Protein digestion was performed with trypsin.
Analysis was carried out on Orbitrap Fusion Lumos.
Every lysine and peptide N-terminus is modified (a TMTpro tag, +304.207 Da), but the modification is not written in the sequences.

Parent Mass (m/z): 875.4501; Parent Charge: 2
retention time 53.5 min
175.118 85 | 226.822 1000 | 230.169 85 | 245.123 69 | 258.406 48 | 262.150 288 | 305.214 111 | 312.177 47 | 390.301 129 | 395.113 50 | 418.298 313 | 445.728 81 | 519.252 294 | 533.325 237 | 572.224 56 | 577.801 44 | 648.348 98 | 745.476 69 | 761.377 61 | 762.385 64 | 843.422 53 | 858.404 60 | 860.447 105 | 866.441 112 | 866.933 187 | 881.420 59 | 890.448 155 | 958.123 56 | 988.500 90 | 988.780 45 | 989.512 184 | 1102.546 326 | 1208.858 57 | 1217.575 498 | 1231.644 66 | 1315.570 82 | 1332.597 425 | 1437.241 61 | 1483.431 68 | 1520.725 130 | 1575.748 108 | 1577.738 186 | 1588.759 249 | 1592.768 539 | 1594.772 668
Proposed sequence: IN[+0.9840]DNQVIEGAESR, 99%
Formula: C66[13C]7H121N19[15N]2O28
Backbone bonds with an ion: 9 of 12
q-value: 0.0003
Precursor neutral mass: 1748.886 Da
Order not fixed by the main ion series: I7-E8, G9-E11
Fragment annotation:
1217.575 → y11
1332.597 → y12
1102.546 → y10
418.298 → b1
519.252 → y5
262.150 → y2
533.325 → b2
866.933 → prec-17(2+)
989.512 → b6
890.448 → b5
390.301 → a1
866.441 → prec-18(2+)
305.214 → whole tag
860.447 → y8
648.348 → b3
988.500 → y9
175.118 → y1
1315.570 → y12-17
245.123 → y2-17
1231.644 → b8
762.385 → b4
761.377 → y7
843.422 → y8-17